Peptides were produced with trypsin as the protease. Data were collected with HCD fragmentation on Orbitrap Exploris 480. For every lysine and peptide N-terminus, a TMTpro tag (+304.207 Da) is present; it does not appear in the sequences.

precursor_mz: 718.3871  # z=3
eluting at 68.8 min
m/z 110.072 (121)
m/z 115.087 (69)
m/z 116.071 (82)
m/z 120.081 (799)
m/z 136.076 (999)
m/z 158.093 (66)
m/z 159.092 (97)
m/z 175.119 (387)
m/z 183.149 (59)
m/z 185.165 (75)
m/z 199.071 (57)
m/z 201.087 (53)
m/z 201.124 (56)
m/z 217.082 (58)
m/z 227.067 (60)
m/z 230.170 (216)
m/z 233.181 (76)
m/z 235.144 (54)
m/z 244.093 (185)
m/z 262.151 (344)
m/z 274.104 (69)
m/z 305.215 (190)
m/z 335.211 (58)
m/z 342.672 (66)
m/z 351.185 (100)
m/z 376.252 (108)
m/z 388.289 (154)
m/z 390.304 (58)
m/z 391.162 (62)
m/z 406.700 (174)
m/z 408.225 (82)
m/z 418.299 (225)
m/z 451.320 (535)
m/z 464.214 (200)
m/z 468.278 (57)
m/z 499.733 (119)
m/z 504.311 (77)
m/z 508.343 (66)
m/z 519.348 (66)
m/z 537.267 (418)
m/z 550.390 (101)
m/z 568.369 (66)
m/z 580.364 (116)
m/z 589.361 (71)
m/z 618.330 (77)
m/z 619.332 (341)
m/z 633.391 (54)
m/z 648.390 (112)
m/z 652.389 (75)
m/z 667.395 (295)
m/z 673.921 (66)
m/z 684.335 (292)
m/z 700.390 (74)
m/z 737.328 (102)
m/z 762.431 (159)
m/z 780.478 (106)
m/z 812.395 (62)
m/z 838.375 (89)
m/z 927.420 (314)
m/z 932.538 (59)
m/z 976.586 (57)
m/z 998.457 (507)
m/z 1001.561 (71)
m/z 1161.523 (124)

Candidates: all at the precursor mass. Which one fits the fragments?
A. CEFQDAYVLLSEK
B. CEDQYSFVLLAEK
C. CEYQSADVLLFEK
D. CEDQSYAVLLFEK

Answer: A, CEFQDAYVLLSEK.

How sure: 99%
Annotation: 120.081 -> imm. F, 136.076 -> imm. Y, 199.071 -> SE-H2O internal, 201.124 -> LS internal, 217.082 -> SE internal, 244.093 -> QD internal, 305.215 -> cleaved tag, 391.162 -> FQD internal, 408.225 -> b(1), 451.320 -> y(1), 537.267 -> b(2), 580.364 -> y(2), 667.395 -> y(3), 684.335 -> b(3), 780.478 -> y(4), 812.395 -> b(4), 927.420 -> b(5), 998.457 -> b(6), 1161.523 -> b(7)